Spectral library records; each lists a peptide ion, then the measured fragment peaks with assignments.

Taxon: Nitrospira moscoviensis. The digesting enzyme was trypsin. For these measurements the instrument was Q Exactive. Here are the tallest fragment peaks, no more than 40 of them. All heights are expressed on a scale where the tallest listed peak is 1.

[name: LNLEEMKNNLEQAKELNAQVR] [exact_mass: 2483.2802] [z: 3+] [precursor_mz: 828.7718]
mz, RA, Annotation
175.120, 0.33, y1
183.113, 0.22, 
186.088, 0.06, NA internal
187.144, 0.07, 
197.129, 0.09, 
200.140, 0.26, a2
211.108, 0.18, b2-NH3
211.145, 0.06, 
212.103, 0.06, 
215.140, 0.10, LE-CO internal
226.120, 0.09, 
228.135, 1.00, b2
229.095, 0.07, NN internal
242.151, 0.07, 
243.135, 0.12, LE internal
246.155, 0.09, 
341.220, 0.13, b3
349.150, 0.06, 
357.180, 0.08, NLE internal
372.180, 0.09, LEE internal
473.287, 0.14, y4
479.281, 0.11, y8 2+
486.225, 0.07, 
587.328, 0.18, y5
599.310, 0.07, b5
700.413, 0.32, y6
811.450, 0.06, y7-H2O
813.938, 0.11, y14 2+
814.430, 0.07, 
889.490, 0.41, 
957.540, 0.22, y8
1008.022, 0.08, y17 2+
1028.583, 0.25, y9
1064.532, 0.08, 
1072.539, 0.08, y18 2+
1156.649, 0.23, y10
1285.684, 0.15, y11
1309.652, 0.06, 
1512.817, 0.07, y13
1513.814, 0.08, y13 M+1
END
Chance of being right: 99%

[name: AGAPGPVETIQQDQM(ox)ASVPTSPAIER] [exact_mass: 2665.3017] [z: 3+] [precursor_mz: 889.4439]
mz, RA, Annotation
200.103, 0.03, b3
219.080, 0.04, M(ox)A internal
244.093, 0.04, QD internal
268.130, 0.03, 
288.102, 0.04, 
323.208, 0.06, 
326.177, 0.03, 
329.125, 0.03, 
351.204, 0.10, PGPV internal
354.178, 0.04, b5
355.126, 0.03, 
372.152, 0.05, QQD internal
434.241, 0.03, 
435.738, 0.05, y8 2+
480.247, 0.10, PGPVE internal
550.300, 0.07, b7
563.285, 0.04, 
568.311, 0.03, y5-NH3
581.296, 0.03, PGPVET internal
585.338, 0.09, y5
630.220, 0.03, 
670.814, 0.04, 
672.372, 0.08, y6
676.368, 0.04, 
679.343, 0.05, b8
694.379, 0.05, 
773.418, 0.06, y7
780.391, 0.03, b9
822.437, 0.05, 
852.459, 0.03, y8-H2O
853.451, 0.04, y8-NH3
870.469, 1.00, y8
875.463, 0.03, b10-H2O
893.474, 0.05, b10
969.539, 0.09, y9
1021.533, 0.04, b11
1056.572, 0.11, y10
1065.522, 0.04, 
1127.609, 0.07, y11
1193.588, 0.03, 
END
Chance of being right: 99%